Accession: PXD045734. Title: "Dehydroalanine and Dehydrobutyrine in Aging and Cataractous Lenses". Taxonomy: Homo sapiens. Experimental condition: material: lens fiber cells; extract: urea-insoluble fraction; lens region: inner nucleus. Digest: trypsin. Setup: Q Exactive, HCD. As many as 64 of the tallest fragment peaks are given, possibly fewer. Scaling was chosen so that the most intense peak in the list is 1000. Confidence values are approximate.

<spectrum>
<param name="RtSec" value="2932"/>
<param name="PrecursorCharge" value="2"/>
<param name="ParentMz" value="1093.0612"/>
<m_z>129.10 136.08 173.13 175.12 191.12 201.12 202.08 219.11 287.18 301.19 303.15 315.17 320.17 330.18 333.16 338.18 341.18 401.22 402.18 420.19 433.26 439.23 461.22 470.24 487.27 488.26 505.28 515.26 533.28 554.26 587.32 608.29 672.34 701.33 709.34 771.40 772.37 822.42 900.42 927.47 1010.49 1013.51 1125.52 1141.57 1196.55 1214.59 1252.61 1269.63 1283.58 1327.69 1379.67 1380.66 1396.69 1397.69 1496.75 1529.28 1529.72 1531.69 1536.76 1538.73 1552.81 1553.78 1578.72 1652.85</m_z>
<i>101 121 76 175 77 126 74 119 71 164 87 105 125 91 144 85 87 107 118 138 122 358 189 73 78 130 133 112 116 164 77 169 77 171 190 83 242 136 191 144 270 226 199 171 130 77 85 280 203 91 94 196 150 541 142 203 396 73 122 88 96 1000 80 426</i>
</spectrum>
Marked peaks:
175.12 → y1 +R
338.18 → y2 +Y
439.23 → y3 +T
554.26 → y4 +N(+0.98)
701.33 → y5 +F
772.37 → y6 +A
900.42 → y7 +Q
1013.51 → y8 +L
1141.57 → y9 +Q
1269.63 → y10 +Q
1397.69 → y11 +Q
1496.75 → y12 +V
1553.78 → y13 +G
1652.85 → y14 +V
219.11 → b2 +FA
333.16 → b3 +N
420.19 → b4 +S
533.28 → b5 +L
320.17 → y2-H2O
1252.61 → y10-NH3
1379.67 → y11-H2O
1380.66 → y11-NH3
1536.76 → y13-NH3
402.18 → b4-H2O
515.26 → b5-H2O
672.34 → b7-NH3
191.12 → a2
505.28 → a5
173.13 → SL-CO internal
201.12 → SL internal
202.08 → NS internal
315.17 → NSL internal
136.08 → Imm-Y
Top candidate: FANSLVGVQQQLQAFN(+0.98)TYR
Reliability: 0.99
Also possible: nothing close
Formula: C98H149N27O30 | Calculated mass: 2184.0964 Da | From protein: Spectrin beta chain, non-erythrocytic 1 (SPTBN1, Q01082) | Location: 330-348 | Measured neutral mass: 2184.108 Da | Stretches of unproven order: F1-A2